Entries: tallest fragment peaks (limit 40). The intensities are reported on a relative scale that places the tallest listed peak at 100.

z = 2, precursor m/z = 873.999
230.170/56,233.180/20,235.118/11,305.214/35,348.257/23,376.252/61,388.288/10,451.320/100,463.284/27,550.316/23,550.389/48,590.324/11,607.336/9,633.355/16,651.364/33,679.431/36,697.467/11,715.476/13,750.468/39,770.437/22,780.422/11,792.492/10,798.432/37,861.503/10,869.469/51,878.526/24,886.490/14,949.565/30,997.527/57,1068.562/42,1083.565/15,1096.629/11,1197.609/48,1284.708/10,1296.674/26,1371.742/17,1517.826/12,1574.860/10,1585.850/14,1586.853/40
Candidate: [+304.2071]-ASSTFAQAEVK[+304.2071]
P(correct): 0.99
Other candidates: n/a
Mods: a TMTpro tag on the N-terminus and a TMTpro tag on K11
Calculated monoisotopic mass: 1745.9809 Da
Explained intensity: 77%
Bonds covered: 10 of 10
Source protein: Leucine-rich PPR motif-containing protein, mitochondrial (Lrpprc, Q6PB66)
Location: 502-512
Organism: Mus musculus
Observed mass: 1745.983 Da
Termini: one end was not made by the enzyme
Marked peaks: 305.21 -> whole tag, 348.26 -> a1, 376.25 -> b1, 451.32 -> y1, 463.28 -> b2, 550.32 -> b3, 550.39 -> y2, 633.36 -> b4-H2O, 651.36 -> b4, 679.43 -> y3, 750.47 -> y4, 770.44 -> a5, 780.42 -> b5-H2O, 798.43 -> b5, 861.50 -> y5-NH3, 869.47 -> b6, 878.53 -> y5, 949.57 -> y6, 997.53 -> b7, 1068.56 -> b8, 1096.63 -> y7, 1197.61 -> b9, 1284.71 -> y9, 1296.67 -> b10, 1371.74 -> y10

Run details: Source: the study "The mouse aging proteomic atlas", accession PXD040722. The material is from Mus musculus. Sample details: strain: C57BL/6J; genotype: wild type; mixed in run: ages 6, 15, 24 and 30 months. The proteins underwent trypsin digestion. The instrument used was Orbitrap Fusion Lumos.